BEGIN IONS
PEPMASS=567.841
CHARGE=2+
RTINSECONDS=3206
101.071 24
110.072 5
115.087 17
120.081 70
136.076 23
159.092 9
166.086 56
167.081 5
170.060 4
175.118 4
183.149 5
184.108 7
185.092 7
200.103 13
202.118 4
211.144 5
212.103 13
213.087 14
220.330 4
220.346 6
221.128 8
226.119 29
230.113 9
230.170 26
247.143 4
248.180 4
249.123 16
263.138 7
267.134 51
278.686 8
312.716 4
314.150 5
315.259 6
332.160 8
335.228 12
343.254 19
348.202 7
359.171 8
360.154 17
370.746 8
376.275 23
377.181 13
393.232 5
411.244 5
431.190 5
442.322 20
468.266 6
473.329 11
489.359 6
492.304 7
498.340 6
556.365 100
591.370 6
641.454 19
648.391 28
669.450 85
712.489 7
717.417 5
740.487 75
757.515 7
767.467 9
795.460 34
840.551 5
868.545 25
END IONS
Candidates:
1) [+229.1629]-LVNLAQTF, 99%
Calculated mass: 1133.6647 Da | Bond coverage: 7 of 7 | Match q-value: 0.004 | Neutral mass: 1133.667 Da
Marked peaks:
- y1, 166.086
- y2, 267.134
- b1, 343.254
- b2, 442.322
- b3, 556.365
- b4, 669.450
- b5, 740.487
- b6, 868.545
- y2-H2O, 249.123
- y3-H2O, 377.181
- a1, 315.259
- a4, 641.454
- a5, 712.489
- a6, 840.551
- int. AQ, 200.103
- int. QT-CO, 202.118
- int. QT-H2O, 212.103
- int. QT, 230.113
- imm(Q), 101.071
- imm(F), 120.081
- cleaved tag, 230.170

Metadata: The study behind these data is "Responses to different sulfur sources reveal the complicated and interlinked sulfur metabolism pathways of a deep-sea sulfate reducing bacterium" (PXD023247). The material is from Oceanidesulfovibrio marinus. Cells lysed by sonication in 8 M urea; reduced, alkylated, trypsin digested; TMT labelled, pooled; high-pH reverse-phase fractionation; nanoLC-MS/MS on Q Exactive Plus, NSI positive mode, data-dependent acquisition. Experimental condition: run type: fraction series; strain: CS1; material: cells. The digest was prepared with trypsin. Instrument: Q Exactive Plus (fragmentation by HCD).